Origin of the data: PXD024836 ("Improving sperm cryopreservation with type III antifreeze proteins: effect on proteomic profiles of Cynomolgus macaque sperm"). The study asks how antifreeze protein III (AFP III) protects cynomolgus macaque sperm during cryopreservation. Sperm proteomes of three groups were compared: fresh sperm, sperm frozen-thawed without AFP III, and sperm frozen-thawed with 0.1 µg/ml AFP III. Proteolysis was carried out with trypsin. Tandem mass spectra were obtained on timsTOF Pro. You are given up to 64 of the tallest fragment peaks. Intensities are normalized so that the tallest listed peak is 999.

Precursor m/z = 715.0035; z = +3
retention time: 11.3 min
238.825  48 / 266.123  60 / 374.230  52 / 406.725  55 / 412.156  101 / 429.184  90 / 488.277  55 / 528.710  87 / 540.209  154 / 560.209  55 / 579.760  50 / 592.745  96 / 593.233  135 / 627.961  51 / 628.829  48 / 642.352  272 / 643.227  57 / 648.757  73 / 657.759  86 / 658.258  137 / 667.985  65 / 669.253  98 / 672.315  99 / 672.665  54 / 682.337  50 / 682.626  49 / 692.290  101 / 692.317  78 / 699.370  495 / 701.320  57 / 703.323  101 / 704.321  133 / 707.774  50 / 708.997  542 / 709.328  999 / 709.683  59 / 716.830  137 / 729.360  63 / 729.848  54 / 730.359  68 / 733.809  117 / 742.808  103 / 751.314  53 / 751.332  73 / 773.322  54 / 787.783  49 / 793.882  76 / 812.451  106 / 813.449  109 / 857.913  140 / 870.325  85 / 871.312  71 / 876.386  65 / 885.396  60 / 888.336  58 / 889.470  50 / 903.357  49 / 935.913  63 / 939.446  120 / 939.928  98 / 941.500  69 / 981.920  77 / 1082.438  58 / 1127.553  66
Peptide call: QHYQESDKGEELGPGNVQK
Posterior probability: 99%
Modifications: none | Elemental formula: C90H139N27O34 | Calculated mass: 2141.9978 Da | Matched intensity: 71% | Measured neutral mass: 2141.989 Da | Termini: one end was not made by the enzyme | Stretches of unproven order: G9-E10, P14-G15, V17-K19
Fragment assignments: 374.230 (y3), 488.277 (y4), 642.352 (y6), 699.370 (y7), 812.451 (y8), 406.725 (y8^2+), 941.500 (y9), 1127.553 (y11), 729.360 (y14^2+), 793.882 (y15^2+), 857.913 (y16^2+), 939.446 (y17^2+), 672.315 (y18^3+), 266.123 (b2), 429.184 (b3), 773.322 (b6), 888.336 (b7), 751.332 (b13^2+), 885.396 (b16^2+), 682.337 (y7-NH3), 412.156 (b3-NH3), 540.209 (b4-NH3), 669.253 (b5-NH3), 870.325 (b7-H2O), 871.312 (b7-NH3), 528.710 (b9-NH3^2+), 592.745 (b10-H2O^2+), 593.233 (b10-NH3^2+), 657.759 (b11-NH3^2+), 742.808 (b13-NH3^2+), 876.386 (b16-H2O^2+), 708.997 (precursor-H2O^3+), 709.328 (precursor-NH3^3+), 658.258 (b11-NH3^2+ M+1), 813.449 (y8 M+1)